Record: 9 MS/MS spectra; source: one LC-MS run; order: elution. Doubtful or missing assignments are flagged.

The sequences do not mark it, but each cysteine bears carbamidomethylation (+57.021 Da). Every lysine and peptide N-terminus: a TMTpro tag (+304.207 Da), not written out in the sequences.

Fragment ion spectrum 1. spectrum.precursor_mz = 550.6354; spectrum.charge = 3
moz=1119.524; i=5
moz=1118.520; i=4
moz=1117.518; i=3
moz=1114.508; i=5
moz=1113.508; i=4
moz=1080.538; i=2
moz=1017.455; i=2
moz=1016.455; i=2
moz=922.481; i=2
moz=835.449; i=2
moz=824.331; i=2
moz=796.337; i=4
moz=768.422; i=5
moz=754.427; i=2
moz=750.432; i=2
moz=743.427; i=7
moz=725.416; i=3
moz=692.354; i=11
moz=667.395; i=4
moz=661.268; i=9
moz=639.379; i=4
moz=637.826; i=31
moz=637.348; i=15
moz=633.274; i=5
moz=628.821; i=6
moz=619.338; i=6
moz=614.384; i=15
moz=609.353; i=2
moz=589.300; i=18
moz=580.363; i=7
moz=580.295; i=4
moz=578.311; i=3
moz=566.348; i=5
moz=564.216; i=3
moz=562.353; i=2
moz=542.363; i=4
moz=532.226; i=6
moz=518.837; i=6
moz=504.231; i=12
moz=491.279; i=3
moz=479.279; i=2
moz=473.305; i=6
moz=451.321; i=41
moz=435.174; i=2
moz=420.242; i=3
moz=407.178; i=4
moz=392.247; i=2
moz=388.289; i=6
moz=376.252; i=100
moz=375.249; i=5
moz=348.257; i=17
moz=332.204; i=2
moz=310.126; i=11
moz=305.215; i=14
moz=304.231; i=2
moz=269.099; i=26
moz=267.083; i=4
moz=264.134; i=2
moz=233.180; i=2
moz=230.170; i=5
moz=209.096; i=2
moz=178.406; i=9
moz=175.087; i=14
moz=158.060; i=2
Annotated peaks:
451.321,y1 +K
580.363,y2 +E
392.247,b1 +S
479.279,b2 +S
637.348,b4 +AS
750.432,b5 +I
922.481,b7 +GD
562.353,y2-H2O
835.449,y5-CH4SO
619.338,b4-H2O
609.353,a4
305.215,cleaved tag
Suggested sequence: SSASIGDM(ox)EK picked at isotope +1 (0.90)
Molecular formula: C56[13C]14H119N13[15N]4O25S

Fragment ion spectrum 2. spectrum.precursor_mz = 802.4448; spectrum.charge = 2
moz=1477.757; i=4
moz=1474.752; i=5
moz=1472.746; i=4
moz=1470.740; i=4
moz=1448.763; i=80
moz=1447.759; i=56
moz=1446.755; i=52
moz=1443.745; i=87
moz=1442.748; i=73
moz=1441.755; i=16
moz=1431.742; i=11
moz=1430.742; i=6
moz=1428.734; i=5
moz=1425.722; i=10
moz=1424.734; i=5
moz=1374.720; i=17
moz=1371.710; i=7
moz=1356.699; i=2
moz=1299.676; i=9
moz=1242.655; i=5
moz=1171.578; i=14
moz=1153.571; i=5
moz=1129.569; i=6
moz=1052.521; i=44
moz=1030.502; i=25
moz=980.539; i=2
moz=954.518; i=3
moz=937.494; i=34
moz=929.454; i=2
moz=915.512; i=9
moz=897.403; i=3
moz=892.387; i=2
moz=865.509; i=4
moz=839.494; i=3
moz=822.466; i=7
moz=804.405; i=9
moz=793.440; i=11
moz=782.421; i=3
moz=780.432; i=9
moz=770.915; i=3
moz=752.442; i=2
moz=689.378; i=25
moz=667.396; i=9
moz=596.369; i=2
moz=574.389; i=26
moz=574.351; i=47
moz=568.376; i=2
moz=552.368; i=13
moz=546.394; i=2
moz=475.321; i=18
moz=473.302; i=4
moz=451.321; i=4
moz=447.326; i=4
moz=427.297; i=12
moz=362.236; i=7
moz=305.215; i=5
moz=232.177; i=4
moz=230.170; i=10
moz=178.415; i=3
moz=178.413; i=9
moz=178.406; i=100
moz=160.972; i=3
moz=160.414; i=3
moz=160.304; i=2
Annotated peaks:
451.321,y1 +K
552.368,y2 +T
667.396,y3 +D
804.405,y4 +D(na)
1030.502,y6 +PE
1129.569,y7 +V
1242.655,y8 +L
362.236,b1 +G
475.321,b2 +L
574.389,b3 +V
937.494,b6 +PED(na)
1052.521,b7 +D
1153.571,b8 +T
447.326,a2
546.394,a3
793.440,prec-H2O 2+
305.215,cleaved tag
Suggested sequence: GLVPEDDTK with a sodium ion in place of a proton (+21.982 Da); the site is not settled (0.90)

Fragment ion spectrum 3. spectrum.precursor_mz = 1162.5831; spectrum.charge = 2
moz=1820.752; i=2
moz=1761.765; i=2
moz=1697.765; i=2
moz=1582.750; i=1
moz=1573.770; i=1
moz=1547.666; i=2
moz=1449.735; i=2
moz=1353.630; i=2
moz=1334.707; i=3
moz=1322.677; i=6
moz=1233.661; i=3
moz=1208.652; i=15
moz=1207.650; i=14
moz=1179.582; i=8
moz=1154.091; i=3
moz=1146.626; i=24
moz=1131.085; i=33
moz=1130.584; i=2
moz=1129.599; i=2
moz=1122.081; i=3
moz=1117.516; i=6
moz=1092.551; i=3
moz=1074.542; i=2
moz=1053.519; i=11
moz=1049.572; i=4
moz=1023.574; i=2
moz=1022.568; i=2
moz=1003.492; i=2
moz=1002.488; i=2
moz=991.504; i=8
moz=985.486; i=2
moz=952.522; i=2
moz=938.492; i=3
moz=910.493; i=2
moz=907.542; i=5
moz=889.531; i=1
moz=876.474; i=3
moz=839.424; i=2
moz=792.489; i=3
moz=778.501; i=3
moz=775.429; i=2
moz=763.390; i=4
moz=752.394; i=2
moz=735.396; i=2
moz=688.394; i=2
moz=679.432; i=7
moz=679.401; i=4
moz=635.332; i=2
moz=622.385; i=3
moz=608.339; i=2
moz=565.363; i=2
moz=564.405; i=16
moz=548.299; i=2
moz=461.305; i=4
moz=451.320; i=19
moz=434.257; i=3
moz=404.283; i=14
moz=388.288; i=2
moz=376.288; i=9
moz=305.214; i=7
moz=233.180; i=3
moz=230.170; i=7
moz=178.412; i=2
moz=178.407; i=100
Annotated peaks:
451.320,y1 +K
564.405,y2 +I
679.432,y3 +D
778.501,y4 +V
907.542,y5 +E
1022.568,y6 +D
1207.650,y8 +GQ
1322.677,y9 +N(deam)
404.283,b1 +V
461.305,b2 +G
608.339,b3 +M(ox)
752.394,b5 +GS
839.424,b6 +S
1002.488,b7 +Y
1117.516,b8 +N(deam)
889.531,y5-H2O
688.394,b5-CH4SO
775.429,b6-CH4SO
938.492,b7-CH4SO
1053.519,b8-CH4SO
1353.630,b11-CH4SO
376.288,a1
1130.584,prec-CH4SO 2+
305.214,cleaved tag
1003.492,b7 isotope
1023.574,y6 isotope
1208.652,y8 isotope
Suggested sequence: VGM(ox)GSSYN(deam)GQDEVDIK (0.99)
Molecular formula: C86[13C]14H160N20[15N]4O36S

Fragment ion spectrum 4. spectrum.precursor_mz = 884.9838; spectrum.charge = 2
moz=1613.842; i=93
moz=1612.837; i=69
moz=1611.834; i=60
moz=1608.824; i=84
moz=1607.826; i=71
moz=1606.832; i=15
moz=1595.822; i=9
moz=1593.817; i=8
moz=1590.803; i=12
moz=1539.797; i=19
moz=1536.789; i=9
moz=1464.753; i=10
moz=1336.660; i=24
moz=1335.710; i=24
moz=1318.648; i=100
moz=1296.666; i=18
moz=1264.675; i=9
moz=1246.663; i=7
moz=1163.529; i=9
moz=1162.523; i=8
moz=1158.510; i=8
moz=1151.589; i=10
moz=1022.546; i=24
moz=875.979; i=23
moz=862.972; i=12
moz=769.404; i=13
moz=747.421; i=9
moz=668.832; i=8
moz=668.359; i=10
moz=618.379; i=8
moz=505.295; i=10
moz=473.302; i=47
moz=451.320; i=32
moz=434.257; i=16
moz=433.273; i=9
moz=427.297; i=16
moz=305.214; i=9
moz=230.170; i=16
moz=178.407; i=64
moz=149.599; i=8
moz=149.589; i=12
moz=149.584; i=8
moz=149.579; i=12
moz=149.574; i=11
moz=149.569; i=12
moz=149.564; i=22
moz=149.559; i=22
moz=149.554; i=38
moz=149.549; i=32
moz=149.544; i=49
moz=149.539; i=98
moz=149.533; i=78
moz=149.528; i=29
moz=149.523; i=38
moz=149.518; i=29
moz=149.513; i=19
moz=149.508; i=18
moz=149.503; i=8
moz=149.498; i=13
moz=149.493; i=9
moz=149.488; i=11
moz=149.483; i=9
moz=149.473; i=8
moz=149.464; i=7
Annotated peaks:
451.320,y1 +K
1022.546,y6
1151.589,y7 +E
1264.675,y8 +I
1335.710,y9 +A
668.359,y9 2+
434.257,b1 +E
505.295,b2 +A
618.379,b3 +I
747.421,b4 +E
1318.648,b9
1246.663,y8-H2O
875.979,prec-H2O 2+
305.214,cleaved tag
Suggested sequence: EAIEGTYIDK + a sodium ion in place of a proton (+21.982 Da) (site open) (0.90)

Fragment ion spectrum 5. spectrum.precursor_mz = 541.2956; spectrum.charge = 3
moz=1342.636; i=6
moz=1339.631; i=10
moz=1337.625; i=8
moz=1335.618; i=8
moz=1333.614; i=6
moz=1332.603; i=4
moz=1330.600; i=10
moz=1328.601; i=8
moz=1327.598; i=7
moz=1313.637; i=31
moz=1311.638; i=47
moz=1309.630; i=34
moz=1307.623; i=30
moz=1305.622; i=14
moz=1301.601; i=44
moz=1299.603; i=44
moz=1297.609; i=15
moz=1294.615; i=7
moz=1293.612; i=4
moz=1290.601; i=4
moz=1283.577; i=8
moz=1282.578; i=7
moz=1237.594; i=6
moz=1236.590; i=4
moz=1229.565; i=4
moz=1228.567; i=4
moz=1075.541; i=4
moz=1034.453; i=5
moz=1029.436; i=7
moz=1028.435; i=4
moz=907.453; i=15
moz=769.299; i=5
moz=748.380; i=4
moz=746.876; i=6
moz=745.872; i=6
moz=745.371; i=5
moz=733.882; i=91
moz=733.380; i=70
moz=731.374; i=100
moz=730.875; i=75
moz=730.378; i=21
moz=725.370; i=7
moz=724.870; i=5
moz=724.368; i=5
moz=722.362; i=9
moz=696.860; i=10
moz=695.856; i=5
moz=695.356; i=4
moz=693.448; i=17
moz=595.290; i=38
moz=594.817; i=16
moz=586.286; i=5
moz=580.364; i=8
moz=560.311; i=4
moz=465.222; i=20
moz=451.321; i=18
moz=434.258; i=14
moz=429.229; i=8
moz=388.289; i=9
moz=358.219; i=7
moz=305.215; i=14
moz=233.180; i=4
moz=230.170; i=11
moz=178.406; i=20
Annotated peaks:
451.321,y1 +K
580.364,y2 +E
693.448,y3 +L
1075.541,y6 +MND(na)
594.817,y7 2+ +I
434.258,b1 +E
305.215,cleaved tag
Suggested sequence: EIMNDLEK with a sodium ion in place of a proton (+21.982 Da); the site is not settled (0.40)

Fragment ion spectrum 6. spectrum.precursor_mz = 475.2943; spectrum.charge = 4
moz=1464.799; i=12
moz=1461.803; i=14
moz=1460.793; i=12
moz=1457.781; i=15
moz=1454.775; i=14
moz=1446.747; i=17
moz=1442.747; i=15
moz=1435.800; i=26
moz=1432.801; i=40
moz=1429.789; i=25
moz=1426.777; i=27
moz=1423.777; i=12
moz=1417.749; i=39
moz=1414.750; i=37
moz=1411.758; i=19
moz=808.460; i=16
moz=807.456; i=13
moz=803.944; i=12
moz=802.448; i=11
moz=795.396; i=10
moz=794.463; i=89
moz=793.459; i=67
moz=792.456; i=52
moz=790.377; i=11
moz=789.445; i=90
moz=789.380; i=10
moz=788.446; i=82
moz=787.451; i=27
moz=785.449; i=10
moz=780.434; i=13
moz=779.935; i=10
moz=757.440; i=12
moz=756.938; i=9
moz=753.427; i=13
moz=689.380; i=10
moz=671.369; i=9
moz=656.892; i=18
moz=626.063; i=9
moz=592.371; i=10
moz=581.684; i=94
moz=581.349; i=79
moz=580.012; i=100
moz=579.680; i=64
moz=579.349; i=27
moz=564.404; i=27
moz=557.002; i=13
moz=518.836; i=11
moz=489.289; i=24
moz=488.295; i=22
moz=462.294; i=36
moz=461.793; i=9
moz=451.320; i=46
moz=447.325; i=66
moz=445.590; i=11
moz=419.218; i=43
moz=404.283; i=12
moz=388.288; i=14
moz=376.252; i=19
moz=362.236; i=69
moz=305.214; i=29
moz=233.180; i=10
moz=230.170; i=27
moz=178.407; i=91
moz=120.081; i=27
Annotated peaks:
451.320,y1 +K
564.404,y2 +L
488.295,y5 2+ +IFE(na)
462.294,b3 2+ +KGE
518.836,b4 2+ +I
592.371,b5 2+ +F
120.081,imm F
305.214,cleaved tag
Suggested sequence: KGEIFELK and a sodium ion in place of a proton (+21.982 Da), position not fixed by the fragments (0.40)

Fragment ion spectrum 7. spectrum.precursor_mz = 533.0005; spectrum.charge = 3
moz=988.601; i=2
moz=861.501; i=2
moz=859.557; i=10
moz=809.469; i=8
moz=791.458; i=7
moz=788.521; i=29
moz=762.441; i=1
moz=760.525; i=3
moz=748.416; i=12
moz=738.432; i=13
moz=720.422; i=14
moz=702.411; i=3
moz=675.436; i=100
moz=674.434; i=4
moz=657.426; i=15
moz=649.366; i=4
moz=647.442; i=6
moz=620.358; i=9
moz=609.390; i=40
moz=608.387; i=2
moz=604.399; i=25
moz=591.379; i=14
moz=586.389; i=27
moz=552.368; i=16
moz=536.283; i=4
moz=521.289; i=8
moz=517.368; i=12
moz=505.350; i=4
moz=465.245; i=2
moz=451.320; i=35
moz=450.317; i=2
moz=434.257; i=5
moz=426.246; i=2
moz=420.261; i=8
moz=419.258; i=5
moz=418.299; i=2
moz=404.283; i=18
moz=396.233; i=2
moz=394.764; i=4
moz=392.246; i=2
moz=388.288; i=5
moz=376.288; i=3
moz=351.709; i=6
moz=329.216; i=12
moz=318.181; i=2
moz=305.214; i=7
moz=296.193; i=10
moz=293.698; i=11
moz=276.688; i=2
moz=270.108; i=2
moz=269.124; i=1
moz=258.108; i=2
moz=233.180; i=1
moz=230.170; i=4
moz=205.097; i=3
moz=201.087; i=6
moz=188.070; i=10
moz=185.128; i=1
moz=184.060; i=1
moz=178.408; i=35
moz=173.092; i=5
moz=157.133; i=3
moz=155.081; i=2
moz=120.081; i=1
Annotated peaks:
451.320,y1 +K
552.368,y2 +T
276.688,y2 2+
609.390,y3 +G
738.432,y4 +E
809.469,y5 +A
404.283,b1 +V
517.368,b2 +I
604.399,b3 +S
675.436,b4 +A
788.521,b5 +L
859.557,b6 +A
988.601,b7 +E
591.379,y3-H2O
296.193,y3-H2O 2+
720.422,y4-H2O
791.458,y5-H2O
396.233,y5-H2O 2+
586.389,b3-H2O
657.426,b4-H2O
376.288,a1
647.442,a4
760.525,a5
157.133,AL-CO internal
173.092,AE-CO internal
185.128,AL internal
201.087,AE internal
258.108,AEG internal
305.214,cleaved tag
Suggested sequence: VISALAEGTK (0.99)
Molecular formula: C59[13C]14H127N13[15N]4O21

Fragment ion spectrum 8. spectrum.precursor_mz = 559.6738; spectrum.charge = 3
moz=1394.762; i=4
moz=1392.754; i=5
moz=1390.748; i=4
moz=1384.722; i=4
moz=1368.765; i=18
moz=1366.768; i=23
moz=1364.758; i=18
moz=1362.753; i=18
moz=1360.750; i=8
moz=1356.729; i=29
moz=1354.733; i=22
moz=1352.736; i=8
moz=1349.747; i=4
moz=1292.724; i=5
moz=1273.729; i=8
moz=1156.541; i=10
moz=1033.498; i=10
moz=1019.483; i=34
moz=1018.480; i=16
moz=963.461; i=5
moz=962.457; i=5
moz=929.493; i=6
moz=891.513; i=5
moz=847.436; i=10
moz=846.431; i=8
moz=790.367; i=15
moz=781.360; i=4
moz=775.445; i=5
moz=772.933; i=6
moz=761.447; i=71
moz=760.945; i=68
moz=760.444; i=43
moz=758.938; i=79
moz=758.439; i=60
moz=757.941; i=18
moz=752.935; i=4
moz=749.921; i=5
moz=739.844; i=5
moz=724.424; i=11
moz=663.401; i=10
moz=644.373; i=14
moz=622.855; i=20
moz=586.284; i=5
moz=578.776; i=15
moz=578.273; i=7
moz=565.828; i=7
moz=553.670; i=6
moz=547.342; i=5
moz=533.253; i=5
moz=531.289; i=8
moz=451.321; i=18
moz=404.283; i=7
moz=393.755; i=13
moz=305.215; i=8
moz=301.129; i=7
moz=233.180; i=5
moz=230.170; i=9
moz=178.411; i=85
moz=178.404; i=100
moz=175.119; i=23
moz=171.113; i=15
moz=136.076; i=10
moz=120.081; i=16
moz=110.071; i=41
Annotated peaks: no assignments
Suggested sequence: not identified

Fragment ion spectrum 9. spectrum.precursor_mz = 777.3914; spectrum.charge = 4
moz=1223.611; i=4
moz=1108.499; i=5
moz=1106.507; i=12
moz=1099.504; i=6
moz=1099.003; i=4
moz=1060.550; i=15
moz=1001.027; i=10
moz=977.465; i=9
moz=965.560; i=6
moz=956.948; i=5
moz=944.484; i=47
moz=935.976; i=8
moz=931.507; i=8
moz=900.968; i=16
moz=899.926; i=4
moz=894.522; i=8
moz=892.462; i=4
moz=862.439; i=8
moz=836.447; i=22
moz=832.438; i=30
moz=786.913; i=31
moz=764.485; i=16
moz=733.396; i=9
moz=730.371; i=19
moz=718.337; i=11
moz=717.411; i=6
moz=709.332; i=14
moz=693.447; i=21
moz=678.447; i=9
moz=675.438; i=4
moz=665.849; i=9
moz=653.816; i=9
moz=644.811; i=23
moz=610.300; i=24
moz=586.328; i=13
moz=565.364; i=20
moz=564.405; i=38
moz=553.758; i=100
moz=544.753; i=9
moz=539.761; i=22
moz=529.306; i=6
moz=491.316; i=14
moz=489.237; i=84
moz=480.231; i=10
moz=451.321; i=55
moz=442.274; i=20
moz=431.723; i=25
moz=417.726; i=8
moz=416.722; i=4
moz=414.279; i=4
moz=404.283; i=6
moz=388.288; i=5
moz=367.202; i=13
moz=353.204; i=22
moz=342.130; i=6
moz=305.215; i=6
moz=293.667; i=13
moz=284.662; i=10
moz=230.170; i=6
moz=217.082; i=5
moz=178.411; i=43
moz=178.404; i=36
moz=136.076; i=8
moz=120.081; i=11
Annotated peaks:
451.321,y1 +K
564.405,y2 +L
693.447,y3 +E
764.485,y4 +A
730.371,y10 2+
786.913,y11 2+ +L
836.447,y12 2+ +V
900.968,y13 2+ +E
944.484,y14 2+ +S
1001.027,y15 2+ +L
442.274,b1 +H
529.306,b2 +S
586.328,b3 +G
293.667,b3 2+
733.396,b4 +F
367.202,b4 2+
862.439,b5 +E
431.723,b5 2+
977.465,b6 +D
489.237,b6 2+
1106.507,b7 +E
553.758,b7 2+
610.300,b8 2+ +L
653.816,b9 2+ +S
718.337,b10 2+ +E
899.926,b13 2+ +VLE(na)
956.948,b14 2+ +N
675.438,y3-H2O
892.462,y13-NH3 2+
935.976,y14-NH3 2+
284.662,b3-H2O 2+
480.231,b6-H2O 2+
544.753,b7-H2O 2+
644.811,b9-H2O 2+
709.332,b10-H2O 2+
1099.003,b17-H2O 2+
1099.504,b17-NH3 2+
414.279,a1
217.082,SE internal
120.081,imm F
305.215,cleaved tag
Suggested sequence: HSGFEDELSEVLENQSSQAELK + a sodium ion in place of a proton (+21.982 Da) (site open) (0.90)

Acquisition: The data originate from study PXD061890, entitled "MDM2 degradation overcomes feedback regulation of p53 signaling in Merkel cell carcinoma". Source organism: Homo sapiens. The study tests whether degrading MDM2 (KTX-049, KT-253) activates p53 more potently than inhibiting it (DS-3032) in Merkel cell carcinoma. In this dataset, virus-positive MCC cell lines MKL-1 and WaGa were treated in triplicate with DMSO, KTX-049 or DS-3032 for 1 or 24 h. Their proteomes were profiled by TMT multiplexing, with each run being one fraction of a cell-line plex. Proteolysis: trypsin. Tandem mass spectra were obtained on Orbitrap Fusion Lumos by means of HCD fragmentation.